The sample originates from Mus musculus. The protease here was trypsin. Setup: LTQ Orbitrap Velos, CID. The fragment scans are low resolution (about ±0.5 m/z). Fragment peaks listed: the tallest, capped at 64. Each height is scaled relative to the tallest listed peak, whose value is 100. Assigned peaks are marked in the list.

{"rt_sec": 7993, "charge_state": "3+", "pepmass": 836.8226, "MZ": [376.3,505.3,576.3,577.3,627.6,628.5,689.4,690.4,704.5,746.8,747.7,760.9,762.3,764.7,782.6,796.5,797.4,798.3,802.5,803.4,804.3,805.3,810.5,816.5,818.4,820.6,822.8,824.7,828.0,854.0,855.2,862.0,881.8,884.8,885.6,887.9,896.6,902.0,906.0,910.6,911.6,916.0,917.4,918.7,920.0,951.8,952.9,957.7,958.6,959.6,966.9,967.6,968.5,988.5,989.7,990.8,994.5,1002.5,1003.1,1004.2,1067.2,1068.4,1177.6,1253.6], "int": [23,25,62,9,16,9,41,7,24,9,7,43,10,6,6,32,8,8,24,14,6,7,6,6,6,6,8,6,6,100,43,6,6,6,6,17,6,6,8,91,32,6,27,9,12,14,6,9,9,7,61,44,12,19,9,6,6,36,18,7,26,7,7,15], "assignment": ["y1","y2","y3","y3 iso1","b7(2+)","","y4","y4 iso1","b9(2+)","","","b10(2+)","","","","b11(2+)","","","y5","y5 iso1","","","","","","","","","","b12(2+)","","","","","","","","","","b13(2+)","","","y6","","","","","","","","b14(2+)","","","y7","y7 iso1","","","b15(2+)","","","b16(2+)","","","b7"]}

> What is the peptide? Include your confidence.
(+229.16)-RWLLLC(+125.05)NPGLADLIAEK(+229.16)
Posterior probability: 0.99

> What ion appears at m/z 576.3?
m/z 576.3, ion y3, the last 3 residues (AEK), charge 1+.